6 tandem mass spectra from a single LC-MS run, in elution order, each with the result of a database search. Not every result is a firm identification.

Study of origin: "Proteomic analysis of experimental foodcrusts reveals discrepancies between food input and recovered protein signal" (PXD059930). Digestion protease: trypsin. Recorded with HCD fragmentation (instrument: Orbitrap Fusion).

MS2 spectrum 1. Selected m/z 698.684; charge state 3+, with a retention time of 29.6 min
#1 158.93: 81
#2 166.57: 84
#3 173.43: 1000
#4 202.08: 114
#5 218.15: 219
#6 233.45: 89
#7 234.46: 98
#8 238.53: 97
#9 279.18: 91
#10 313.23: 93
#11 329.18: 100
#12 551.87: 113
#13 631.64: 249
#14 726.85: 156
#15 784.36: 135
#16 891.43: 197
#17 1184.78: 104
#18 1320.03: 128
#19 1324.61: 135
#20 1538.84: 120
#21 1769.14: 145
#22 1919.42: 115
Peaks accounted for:
218.15 → y2
891.43 → y15^2
726.85 → y12^2
784.36 → y13^2
1324.61 → y11
329.18 → y3-18
Proposed peptide: LAQTIDKVDEERYDAEAK (confidence 90%)
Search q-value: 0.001
Protein match: Troponin I (LOC100136571, O13095)
Location: 64-81
Protein's organism: Salmo salar

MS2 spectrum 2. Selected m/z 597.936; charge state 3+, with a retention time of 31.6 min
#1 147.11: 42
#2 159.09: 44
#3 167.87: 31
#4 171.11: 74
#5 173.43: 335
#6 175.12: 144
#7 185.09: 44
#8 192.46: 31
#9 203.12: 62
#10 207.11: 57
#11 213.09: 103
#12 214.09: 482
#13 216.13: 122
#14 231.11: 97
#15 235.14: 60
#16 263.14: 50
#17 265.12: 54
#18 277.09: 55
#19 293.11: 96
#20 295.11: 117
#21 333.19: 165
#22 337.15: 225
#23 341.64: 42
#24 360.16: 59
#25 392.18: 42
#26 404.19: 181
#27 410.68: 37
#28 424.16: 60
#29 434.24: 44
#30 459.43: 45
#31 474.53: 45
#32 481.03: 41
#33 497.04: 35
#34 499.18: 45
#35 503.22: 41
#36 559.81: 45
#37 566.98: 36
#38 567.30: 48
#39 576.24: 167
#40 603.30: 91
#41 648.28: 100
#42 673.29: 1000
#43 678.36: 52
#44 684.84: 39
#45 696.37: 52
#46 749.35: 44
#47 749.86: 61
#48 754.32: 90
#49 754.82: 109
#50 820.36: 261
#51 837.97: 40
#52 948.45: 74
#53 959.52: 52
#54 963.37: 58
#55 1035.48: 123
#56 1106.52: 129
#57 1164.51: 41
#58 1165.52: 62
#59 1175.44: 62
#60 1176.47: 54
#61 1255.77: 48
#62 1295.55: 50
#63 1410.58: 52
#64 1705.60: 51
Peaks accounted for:
673.29 → y6
820.36 → y7
337.15 → y6^2
404.19 → y3
576.24 → y5
175.12 → y1
1106.52 → y10
1035.48 → y9
216.13 → int SK
295.11 → b2
231.11 → b2-64
293.11 → int EY
603.30 → y11^2
171.11 → int VA
948.45 → y8
749.86 → y13^2 13C
424.16 → b3
235.14 → int YV-28
360.16 → b3-64
277.09 → int M(+15.99)E
265.12 → int EY-28
263.14 → int YV
499.18 → int PGDND
749.35 → y13^2
434.24 → int ASKF
392.18 → int EYV
684.84 → y12^2
410.68 → y7^2
Proposed peptide: FM(+15.99)EYVASKFPGDNDR (confidence 99%)
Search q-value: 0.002
Protein match: Alpha-1,4 glucan phosphorylase (pygma, A0A1S3L2W8)
Location: 411-425
Protein's organism: Salmo salar

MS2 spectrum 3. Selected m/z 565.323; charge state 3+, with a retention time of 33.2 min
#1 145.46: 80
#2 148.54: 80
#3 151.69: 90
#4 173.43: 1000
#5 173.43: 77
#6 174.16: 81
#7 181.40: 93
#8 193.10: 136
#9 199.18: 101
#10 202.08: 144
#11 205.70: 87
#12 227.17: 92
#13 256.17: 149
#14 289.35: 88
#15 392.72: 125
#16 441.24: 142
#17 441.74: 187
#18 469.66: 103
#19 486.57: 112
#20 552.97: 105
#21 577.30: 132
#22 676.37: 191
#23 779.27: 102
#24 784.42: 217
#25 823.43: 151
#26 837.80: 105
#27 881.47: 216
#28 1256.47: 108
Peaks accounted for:
784.42 → y7
881.47 → y8
256.17 → int LAA
441.24 → y8^2
392.72 → y7^2
199.18 → a2
227.17 → b2
Proposed peptide: ILAALYPAPPPEDKAK (confidence 60%) / other (confidence 40%)

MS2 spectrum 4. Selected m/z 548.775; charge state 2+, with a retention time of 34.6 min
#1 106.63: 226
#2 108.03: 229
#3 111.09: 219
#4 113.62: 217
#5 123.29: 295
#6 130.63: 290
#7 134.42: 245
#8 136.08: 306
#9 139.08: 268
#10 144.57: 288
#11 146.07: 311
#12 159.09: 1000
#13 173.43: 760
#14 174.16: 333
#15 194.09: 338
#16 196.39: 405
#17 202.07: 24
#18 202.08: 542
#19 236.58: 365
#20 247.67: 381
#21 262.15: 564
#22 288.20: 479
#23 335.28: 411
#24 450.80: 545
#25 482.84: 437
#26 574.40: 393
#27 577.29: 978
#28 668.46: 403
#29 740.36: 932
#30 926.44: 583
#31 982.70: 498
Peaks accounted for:
159.09 → imm. W
577.29 → y5
740.36 → y6
926.44 → y7
262.15 → y2
136.08 → imm. Y
Proposed peptide: VAWYTVDSR (confidence 99%)
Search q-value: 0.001

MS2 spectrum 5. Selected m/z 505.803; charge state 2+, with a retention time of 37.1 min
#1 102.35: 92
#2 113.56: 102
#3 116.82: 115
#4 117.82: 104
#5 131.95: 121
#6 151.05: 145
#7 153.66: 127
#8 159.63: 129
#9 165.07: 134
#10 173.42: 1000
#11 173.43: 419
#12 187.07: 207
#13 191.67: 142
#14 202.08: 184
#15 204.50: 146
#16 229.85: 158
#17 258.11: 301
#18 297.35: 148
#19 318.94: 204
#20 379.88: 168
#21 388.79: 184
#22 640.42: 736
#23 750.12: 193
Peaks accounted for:
640.42 → y6
258.11 → b3
187.07 → b2
Proposed peptide: ADAIPILAAR (confidence 90%)
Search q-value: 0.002
Protein match: Nebulin isoform X1 (LOC100194727, A0ABM3DPL0)
Location: 1047-1056
Protein's organism: Salmo salar

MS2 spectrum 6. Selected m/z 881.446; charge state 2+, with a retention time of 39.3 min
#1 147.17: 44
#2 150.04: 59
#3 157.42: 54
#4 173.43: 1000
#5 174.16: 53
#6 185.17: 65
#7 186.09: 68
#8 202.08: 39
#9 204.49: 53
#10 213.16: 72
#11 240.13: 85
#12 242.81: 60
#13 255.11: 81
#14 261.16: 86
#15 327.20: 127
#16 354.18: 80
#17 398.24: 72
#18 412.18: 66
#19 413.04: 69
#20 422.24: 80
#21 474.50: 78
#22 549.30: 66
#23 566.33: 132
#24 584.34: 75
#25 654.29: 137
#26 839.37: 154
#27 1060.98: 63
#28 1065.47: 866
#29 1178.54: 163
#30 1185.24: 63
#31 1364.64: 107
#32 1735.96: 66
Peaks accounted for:
1065.47 → y9
1178.54 → y10
839.37 → y7
654.29 → y5
566.33 → b6-18
327.20 → b3
1364.64 → y12
261.16 → y2
584.34 → b6
398.24 → b4
213.16 → b2
186.09 → int NA
412.18 → int PEGQ
185.17 → a2
Proposed peptide: VLNASVIPEGQFMDNK (confidence 99%)
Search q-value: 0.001